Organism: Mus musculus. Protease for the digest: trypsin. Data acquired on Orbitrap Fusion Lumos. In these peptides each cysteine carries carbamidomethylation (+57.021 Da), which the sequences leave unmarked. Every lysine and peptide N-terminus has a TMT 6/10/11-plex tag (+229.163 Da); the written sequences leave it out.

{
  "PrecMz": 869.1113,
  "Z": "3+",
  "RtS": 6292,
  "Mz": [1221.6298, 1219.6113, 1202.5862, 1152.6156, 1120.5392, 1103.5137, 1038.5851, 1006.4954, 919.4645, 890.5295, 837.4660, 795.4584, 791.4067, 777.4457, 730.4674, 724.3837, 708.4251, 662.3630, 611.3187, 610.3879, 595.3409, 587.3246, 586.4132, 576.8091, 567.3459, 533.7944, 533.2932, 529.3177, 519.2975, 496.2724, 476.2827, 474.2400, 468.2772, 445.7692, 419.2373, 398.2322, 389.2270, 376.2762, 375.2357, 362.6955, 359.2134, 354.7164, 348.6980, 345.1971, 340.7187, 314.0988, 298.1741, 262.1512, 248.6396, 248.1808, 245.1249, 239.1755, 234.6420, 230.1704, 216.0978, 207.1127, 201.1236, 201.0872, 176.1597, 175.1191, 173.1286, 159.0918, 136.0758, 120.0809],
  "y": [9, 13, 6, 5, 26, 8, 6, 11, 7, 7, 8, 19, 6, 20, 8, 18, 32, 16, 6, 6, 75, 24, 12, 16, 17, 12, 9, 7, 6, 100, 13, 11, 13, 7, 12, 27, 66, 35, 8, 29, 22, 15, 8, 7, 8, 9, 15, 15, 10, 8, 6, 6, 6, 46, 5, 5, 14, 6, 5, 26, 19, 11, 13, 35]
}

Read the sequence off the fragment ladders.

Neutral mass 2604.312 Da (precursor m/z 869.1113, 3+).

y series, read from the C-terminus, beginning at water plus a proton (19.018):
y1 175.1191: +156.1013 = R
y2 262.1512: +87.0321 = S
y3 375.2357: +113.0845 = L/I
y4 476.2827: +101.0470 = T
y5 662.3630: +186.0803 = W
y6 791.4067: +129.0437 = E
y7 919.4645: +128.0578 = Q
y8 1006.4954: +87.0309 = S
y9 1120.5392: +114.0438 = N
y10 1219.6113: +99.0721 = V
From the last y ion to the whole peptide (MH+): 1385.71 = residues not identified by this step

Here is the b series, read from the N-terminus and starting from a proton (1.007):
b1 359.2134: +358.2061 = E with the terminal +229.16
b2 496.2724: +137.0590 = H
b3 595.3409: +99.0685 = V
b4 708.4251: +113.0842 = L/I
b5 795.4584: +87.0333 = S
b ion 1152.6156: +357.1572 = residues not identified by this step

The complement of y 1219.6113 lies 234.10 from b 1152.6156: a gap that fits A + Y, or F + S, or H + P (order open)

These singly charged ions give only part of the sequence: EHVLS<gap 357.1572><gap 234.10>VNSQEWTLSR. I and L are not distinguished.

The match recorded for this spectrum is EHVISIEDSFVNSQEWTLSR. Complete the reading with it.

357.1572: IED, 357.154 by calculation
234.10: SF, 234.100 by calculation
Its calculated mass is 2604.302 Da, and the precursor gives 2604.312.

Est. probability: 0.99
Peak assignments:
ion	m/z
y1	175.12
y2	262.15
y3	375.24
y4	476.28
y5	662.36
y6	791.41
y7	919.46
y8	1006.50
y9	1120.54
y10	1219.61
b1	359.21
b2	496.27
b2^2	248.64
b3	595.34
b3^2	298.17
b4	708.43
b4^2	354.72
b5	795.46
b5^2	398.23
b7^2	519.30
b8	1152.62
b8^2	576.81
y2-17	245.12
y9-17	1103.51
y10-17	1202.59
b5-18	777.45
b5-18^2	389.23
b6-18	890.53
b6-18^2	445.77
b9-18	1221.63
b9-18^2	611.32
a2	468.28
a3	567.35
internal-IS-28	173.13
internal-IS	201.12
internal-SQ	216.10
imm. F	120.08
imm. W	159.09
tag ion	230.17